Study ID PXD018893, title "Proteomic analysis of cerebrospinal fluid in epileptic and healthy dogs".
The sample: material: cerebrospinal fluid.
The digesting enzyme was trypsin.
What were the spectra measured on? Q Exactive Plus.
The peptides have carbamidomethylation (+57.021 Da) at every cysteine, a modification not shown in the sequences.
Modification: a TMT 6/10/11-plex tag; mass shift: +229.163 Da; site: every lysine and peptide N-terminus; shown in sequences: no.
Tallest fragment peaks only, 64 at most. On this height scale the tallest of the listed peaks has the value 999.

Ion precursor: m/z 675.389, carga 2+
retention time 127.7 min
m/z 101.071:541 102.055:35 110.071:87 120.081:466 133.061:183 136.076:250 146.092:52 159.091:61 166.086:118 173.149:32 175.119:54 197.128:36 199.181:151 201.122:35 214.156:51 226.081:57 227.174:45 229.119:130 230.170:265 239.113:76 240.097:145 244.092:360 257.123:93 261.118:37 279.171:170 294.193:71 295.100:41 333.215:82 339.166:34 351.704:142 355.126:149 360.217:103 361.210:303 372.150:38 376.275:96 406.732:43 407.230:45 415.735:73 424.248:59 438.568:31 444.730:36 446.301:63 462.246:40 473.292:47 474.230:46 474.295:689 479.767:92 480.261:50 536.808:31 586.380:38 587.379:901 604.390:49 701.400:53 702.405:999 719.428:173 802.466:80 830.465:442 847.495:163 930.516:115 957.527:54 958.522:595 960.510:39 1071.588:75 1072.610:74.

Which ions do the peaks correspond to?
702.41 [b4]; 587.38 [b3]; 474.30 [b2]; 958.52 [b6]; 101.07 [imm Q]; 120.08 [imm F]; 830.47 [b5]; 244.09 [int DQ]; 361.21 [b1]; 230.17 [intact tag]; 279.17 [y2]; 199.18 [int LL-CO]; 229.12 [int LD]; 166.09 [y1]; 257.12 [int QQ]; 333.22 [a1]; 802.47 [a5]; 446.30 [a2]; 227.17 [int LL]; 372.15 [int DQQ]; 201.12 [int LD-CO]

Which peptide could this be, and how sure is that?
MLLDQQLLF
Probability: 99%

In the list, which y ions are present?
y1 and y2.

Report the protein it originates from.
Serotransferrin (INHCA, A0A8C0TKF4), residues 677 to 685 (shared; other genes: 1).

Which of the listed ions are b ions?
b1, b2, b3, b4, b5 and b6.

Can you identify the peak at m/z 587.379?
The peak at m/z 587.379 comes from b3, that is, the first 3 residues (MLL), charge 1+.